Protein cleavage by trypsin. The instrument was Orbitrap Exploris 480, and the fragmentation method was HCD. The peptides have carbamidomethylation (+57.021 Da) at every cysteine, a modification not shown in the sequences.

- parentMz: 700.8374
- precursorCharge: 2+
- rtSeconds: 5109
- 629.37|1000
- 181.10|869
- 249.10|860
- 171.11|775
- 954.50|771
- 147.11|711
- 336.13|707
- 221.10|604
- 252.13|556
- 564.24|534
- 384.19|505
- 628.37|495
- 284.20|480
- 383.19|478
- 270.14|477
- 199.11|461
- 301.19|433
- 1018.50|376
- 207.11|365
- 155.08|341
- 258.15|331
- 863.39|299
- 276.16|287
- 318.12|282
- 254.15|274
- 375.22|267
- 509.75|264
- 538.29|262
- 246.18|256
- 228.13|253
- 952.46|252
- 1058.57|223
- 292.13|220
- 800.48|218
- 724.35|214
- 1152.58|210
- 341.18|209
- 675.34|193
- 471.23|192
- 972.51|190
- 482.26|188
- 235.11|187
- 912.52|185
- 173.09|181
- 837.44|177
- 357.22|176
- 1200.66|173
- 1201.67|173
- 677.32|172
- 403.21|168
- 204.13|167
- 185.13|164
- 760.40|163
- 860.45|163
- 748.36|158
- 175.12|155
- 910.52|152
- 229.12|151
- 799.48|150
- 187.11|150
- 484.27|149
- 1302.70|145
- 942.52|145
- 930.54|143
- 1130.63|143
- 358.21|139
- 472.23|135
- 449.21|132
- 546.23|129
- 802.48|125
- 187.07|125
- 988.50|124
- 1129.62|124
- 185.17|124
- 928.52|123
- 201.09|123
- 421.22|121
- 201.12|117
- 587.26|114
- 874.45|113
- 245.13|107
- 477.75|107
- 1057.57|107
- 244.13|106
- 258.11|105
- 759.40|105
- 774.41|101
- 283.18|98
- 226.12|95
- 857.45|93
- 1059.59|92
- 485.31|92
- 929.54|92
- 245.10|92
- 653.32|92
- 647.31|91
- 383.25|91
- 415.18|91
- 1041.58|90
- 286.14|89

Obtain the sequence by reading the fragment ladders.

The 2+ precursor ion, m/z 700.8374, has neutral mass 1399.660 Da.

The y series goes from the C-terminus, and its starting value is water plus a proton (19.018):
y1 147.11: +128.09 = K
y2 276.16: +129.05 = E
y3 375.22: +99.06 = V
y4 538.29: +163.07 = Y
y5 653.32: +115.03 = D
y6 724.35: +71.03 = A
y7 837.44: +113.09 = L/I
y8 952.46: +115.02 = D
y10 1152.58: +200.12 = a gap that could be L/I + S, or T + V
MH+ minus the last y ion: 248.09 = a gap that could be M(+15.99) + T

b ions: N-terminus first, starting mass one proton (1.007):
b2 249.10: +248.09 = a gap that could be M(+15.99) + T
b3 336.13: +87.03 = S
b4 449.21: +113.08 = L/I
b5 564.24: +115.03 = D
b6 677.32: +113.08 = L/I
b7 748.36: +71.04 = A
b8 863.39: +115.03 = D

The steps fix <gap 248.09>SLDLADYVEK, where a mass stands for residues that they leave open. L is written for L/I.

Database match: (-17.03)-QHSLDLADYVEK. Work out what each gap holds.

248.09 Da is (-17.03)-QH, whose residues add up to 248.091.
Whole peptide: calculated 1399.662 Da, measured 1399.660.

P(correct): 0.99
Peak labels: {"b2": 249.10, "y1": 147.11, "b3": 336.13, "a2": 221.10, "b5": 564.24, "y2-18": 258.15, "b8": 863.39, "y2": 276.16, "b3-18": 318.12, "y3": 375.22, "y4": 538.29, "y8": 952.46, "y6": 724.35, "y10": 1152.58, "y7": 837.44, "y3-18": 357.22, "b6": 677.32, "b7": 748.36, "b4": 449.21, "b5-18": 546.23, "a4": 421.22, "y5": 653.32, "DLAD internal": 415.18}